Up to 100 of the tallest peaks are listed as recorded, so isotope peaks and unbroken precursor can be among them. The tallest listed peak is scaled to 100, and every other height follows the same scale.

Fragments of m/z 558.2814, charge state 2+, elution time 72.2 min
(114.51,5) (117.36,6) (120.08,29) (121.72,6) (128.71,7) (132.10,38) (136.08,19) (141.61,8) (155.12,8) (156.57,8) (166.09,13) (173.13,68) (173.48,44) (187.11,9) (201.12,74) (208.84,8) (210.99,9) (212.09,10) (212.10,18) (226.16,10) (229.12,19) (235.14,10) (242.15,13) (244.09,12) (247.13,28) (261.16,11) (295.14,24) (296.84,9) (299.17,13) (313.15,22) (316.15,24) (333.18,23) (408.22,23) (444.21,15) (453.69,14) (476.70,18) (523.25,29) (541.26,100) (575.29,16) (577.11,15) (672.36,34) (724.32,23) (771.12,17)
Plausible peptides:
1) SLDQPGGTLDL (confidence 99%)
Molecular formula: C47H78N12O19
Calculated mass: 1114.5506 Da
Backbone bonds with an ion: 6 of 10
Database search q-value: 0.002
Protein: Transcription intermediary factor 1-beta (TRIM28, Q13263)
Position in protein: 730-740
Peak annotations: 132.10: y1, 247.13: y2, 672.36: y7, 201.12: b2, 316.15: b3, 444.21: b4, 541.26: b5, 229.12: y2-H2O, 523.25: b5-H2O, 173.13: a2, 212.10: int(PGG), 244.09: int(DQ), 313.15: int(PGGT)

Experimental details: Source species: Homo sapiens. Recorded for this sample: run type: fraction series; strain: SK-N-MC expressing HLA-A*02:01; material: cells; health: Ewing sarcoma; treatment: untreated; extract: HLA class I peptides (bb7.2 immunoprecipitation); fraction: 10. No protease step here; the peptides were measured undigested. The experiment used Orbitrap Fusion as its mass spectrometer.